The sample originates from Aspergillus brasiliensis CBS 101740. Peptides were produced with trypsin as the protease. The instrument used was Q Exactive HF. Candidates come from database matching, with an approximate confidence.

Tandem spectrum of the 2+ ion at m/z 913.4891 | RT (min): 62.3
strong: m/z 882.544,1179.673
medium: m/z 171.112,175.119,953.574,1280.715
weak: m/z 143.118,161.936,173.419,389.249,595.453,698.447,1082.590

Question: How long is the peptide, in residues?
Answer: It contains 17 residues.

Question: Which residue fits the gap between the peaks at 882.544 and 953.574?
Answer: Difference 71.030, in line with alanine (A) (residue mass 71.037).

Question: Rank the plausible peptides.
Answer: AVLDM[Oxidation]TPEAPSPVITIR - near certain, 99%

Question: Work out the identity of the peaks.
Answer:
* 175.119 = y1 +R
* 389.249 = y3 +TI
* 698.447 = y6 +PVI
* 882.544 = y8 +PS
* 953.574 = y9 +A
* 1179.673 = y11 +PE
* 1280.715 = y12 +T
* 171.112 = b2 +AV
* 143.118 = a2

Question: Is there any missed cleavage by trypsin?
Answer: Count: 0.

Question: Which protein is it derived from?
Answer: ATP-dependent 6-phosphofructokinase (ASPBRDRAFT_58280, A0A1L9U9F6), residues 322 to 338.

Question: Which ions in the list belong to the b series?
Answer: b2.